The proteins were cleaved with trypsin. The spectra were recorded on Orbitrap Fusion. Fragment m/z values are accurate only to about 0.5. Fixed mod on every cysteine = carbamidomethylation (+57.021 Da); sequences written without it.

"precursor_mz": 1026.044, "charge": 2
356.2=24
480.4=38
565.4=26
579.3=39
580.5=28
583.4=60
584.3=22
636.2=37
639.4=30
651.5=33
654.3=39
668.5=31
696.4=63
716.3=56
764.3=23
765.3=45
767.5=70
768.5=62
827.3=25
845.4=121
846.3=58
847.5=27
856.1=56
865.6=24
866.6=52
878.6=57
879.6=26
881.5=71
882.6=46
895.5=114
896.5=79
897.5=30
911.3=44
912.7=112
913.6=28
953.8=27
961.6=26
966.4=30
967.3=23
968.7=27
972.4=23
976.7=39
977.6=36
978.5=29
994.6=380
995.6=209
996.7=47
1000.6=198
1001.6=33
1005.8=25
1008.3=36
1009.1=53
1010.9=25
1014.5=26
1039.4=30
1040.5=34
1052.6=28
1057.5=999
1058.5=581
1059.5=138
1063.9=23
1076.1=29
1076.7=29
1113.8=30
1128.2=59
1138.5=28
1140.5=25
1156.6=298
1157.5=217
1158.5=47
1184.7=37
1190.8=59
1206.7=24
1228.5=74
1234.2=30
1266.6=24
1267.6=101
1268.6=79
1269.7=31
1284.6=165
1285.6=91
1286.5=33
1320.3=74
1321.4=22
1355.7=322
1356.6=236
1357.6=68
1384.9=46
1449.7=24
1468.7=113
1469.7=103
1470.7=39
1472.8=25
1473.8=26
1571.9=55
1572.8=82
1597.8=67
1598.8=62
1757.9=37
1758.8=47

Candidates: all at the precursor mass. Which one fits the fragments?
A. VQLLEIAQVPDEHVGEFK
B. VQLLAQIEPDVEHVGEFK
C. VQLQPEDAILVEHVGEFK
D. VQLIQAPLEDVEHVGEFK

The peptide is VQLLEIAQVPDEHVGEFK (A).

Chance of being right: 99%
Matched peaks: 480.4 [y4], 579.3 [y5], 583.4 [b5], 584.3 [b5 13C], 668.5 [a6], 696.4 [b6], 716.3 [y6], 767.5 [b7], 845.4 [y7], 846.3 [y7 13C], 878.6 [b8-17], 879.6 [b8-17 13C], 895.5 [b8], 896.5 [b8 13C], 912.7 [y16^2], 994.6 [b9], 995.6 [b9 13C], 1039.4 [y9-18], 1040.5 [y9-17], 1057.5 [y9], 1058.5 [y9 13C], 1138.5 [y10-18], 1156.6 [y10], 1157.5 [y10 13C], 1206.7 [b11], 1266.6 [y11-18], 1267.6 [y11-17], 1268.6 [y11-17 13C], 1284.6 [y11], 1285.6 [y11 13C], 1355.7 [y12], 1356.6 [y12 13C], 1468.7 [y13], 1469.7 [y13 13C], 1472.8 [b13], 1473.8 [b13 13C], 1571.9 [b14], 1597.8 [y14], 1598.8 [y14 13C], 1757.9 [b16], 1758.8 [b16 13C]